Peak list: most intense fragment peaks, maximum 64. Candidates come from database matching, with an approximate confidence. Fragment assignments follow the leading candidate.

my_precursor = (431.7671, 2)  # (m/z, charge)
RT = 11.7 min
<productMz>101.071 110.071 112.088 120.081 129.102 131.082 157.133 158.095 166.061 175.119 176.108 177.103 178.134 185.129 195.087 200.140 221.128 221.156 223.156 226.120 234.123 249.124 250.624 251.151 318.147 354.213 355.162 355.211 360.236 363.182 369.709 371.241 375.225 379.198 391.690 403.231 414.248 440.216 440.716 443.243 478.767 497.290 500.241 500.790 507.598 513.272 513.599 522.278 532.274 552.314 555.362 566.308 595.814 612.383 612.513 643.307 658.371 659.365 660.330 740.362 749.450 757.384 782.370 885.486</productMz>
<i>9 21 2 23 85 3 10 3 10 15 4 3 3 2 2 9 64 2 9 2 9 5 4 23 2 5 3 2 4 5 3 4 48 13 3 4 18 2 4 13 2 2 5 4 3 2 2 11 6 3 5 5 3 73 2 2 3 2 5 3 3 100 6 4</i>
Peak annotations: 175.119 y1, 371.241 y3, 555.362 y5, 612.383 y6, 749.450 y7, 375.225 y7^2, 251.151 b2, 158.095 y1-NH3, 354.213 y3-NH3, 223.156 a2, 110.071 Imm-H, 112.088 Imm-R-NH3
Candidates, best first:
1. LHGALPVR: 99%
Modified residues: none; Molecular formula: C39H67N13O9; Mass error: +1.4 ppm; Explained intensity: 30%; Bonds covered: 5 of 7; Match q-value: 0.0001; Observed mass: 861.520 Da; Order not fixed by the main ion series: A4-L5, P6-V7
Probably co-isolated: TFSAKPQEVER [z=3] - 249.124 b2, 403.231 y3, 532.274 y4, 660.330 y5, 757.384 y6, 885.486 y7

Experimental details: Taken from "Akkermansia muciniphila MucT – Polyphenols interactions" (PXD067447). The biological material was derived from Akkermansia muciniphila ATCC BAA-835. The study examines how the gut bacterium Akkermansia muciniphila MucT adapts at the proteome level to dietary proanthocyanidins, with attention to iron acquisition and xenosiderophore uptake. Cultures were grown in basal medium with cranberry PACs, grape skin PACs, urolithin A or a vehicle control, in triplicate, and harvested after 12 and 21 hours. Enzyme: trypsin. These are HCD spectra acquired on Orbitrap Exploris 480.